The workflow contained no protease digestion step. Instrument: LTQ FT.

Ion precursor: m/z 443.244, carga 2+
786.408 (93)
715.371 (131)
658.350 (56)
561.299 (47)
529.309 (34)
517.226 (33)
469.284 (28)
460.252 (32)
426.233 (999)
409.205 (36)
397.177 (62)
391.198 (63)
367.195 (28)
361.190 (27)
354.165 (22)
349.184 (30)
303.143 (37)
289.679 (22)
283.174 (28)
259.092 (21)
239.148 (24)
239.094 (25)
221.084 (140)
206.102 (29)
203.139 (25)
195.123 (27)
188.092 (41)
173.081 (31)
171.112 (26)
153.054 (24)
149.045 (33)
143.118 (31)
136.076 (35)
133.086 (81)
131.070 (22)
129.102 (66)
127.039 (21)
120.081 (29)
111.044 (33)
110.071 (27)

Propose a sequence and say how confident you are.
VAGPTGRDL
Conf.: 99%

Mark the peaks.
426.233 = b5, 715.371 = y7, 786.408 = y8, 658.350 = y6, 561.299 = y5, 460.252 = y4, 143.118 = a2, 349.184 = y7-H2O++, 171.112 = b2

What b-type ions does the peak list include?
b2 and b5.

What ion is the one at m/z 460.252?
That peak, m/z 460.252, is y4: the last 4 residues (GRDL), charge 1+.

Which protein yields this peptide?
SNARE-associated protein Snapin (SNAPIN, O95295), residues 16 to 24.